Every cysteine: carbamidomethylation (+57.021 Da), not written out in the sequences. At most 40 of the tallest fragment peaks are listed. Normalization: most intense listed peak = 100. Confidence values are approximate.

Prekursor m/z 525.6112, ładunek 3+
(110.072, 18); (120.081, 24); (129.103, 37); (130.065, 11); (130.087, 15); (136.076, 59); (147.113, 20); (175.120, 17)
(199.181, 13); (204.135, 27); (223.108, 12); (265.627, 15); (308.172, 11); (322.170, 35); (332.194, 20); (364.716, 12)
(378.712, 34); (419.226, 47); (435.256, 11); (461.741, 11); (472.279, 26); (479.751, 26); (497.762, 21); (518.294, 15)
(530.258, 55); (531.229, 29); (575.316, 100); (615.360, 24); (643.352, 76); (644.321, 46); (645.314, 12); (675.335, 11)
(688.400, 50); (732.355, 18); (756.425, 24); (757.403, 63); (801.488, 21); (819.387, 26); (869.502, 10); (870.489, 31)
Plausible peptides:
1. REPFLLSGGDDGALK - fairly confident, 90%
PTMs: none
Molecular formula: C69H111N19O23
Error: +1.1 ppm
Matched intensity: 22%
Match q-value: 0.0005
Organism: Homo sapiens
Residues the ladder does not order: R1-L5, G9-L14
Fragment matches:
120.08 immonium F
129.10 y1-H2O
130.09 y1-NH3
147.11 y1
615.36 a5
643.35 b5
675.34 y7
732.36 y8
819.39 y9
Further peaks fit a co-eluting peptide: QPQGHLLLIGVSGAGK, 3+, precursor 525.64. Ions: y2 204.14, y4 332.19, y5 419.23, y6 518.29, y7 575.32, y8 688.40, y9 801.49

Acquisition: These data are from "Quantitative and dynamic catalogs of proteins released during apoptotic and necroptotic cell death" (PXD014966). Sample from Homo sapiens. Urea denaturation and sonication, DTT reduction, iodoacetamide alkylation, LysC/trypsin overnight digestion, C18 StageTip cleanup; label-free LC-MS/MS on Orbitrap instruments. Conditions of this sample: time: 1 h; method: label-free. Proteolysis was carried out with trypsin. The experiment used HCD for fragmentation.